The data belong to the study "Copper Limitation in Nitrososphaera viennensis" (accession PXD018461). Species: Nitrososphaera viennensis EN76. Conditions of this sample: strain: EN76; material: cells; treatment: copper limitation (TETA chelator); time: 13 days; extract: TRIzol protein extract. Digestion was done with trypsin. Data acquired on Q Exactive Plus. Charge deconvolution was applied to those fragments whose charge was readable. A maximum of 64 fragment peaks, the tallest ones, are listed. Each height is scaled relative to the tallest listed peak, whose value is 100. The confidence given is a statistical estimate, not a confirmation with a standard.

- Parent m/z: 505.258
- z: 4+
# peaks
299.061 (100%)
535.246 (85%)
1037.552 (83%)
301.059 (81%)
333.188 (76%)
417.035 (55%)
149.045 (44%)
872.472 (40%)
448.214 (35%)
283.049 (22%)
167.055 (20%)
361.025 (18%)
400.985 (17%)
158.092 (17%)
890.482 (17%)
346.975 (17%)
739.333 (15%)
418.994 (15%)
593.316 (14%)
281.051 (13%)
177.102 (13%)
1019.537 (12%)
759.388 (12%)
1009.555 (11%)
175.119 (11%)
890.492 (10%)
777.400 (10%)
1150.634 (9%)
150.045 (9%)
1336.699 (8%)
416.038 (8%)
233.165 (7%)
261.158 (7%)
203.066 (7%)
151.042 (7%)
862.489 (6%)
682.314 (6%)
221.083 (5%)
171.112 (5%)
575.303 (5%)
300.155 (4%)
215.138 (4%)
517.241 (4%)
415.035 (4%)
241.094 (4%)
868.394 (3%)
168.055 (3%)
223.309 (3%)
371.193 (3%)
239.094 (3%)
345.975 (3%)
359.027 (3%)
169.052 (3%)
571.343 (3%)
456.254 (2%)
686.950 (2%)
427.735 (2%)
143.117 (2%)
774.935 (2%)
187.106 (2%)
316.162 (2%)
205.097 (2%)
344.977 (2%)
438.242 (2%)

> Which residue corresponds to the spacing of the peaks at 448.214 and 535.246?
The interval measures 87.032 and matches serine (S), residue mass 87.032.

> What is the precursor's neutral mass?
2017.003 Da; that is (m/z − 1.00728) times 4.

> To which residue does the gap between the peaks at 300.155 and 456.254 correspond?
The observed gap, 156.099, agrees with the residue mass of arginine (R), 156.101.

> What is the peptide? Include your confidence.
* ELGRHPSIFLEGFSDGTR, 99%

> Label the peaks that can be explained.
internal LG-CO 143.117, y_1-NH3 158.092, internal LG 171.112, y_1 175.119, internal GF-CO 177.102, internal SD 203.066, internal GF 205.097, a_2 215.138, internal IF-CO 233.165, internal IF 261.158, b_3 300.155, y_3-NH3 316.162, y_3 333.188, b_4-H2O 438.242, y_4 448.214, b_4 456.254, y_5-H2O 517.241, y_5 535.246, b_5-H2O 575.303, b_5 593.316, y_6 682.314, y_7 739.333, b_7-H2O 759.388, b_7 777.400, a_8 862.489, b_8-H2O 872.472, b_8 890.482, a_9 1009.555, b_9-H2O 1019.537, b_9 1037.552, b_10 1150.634, b_12 1336.699

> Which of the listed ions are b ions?
b3, b4, b5, b7, b8, b9, b10 and b12.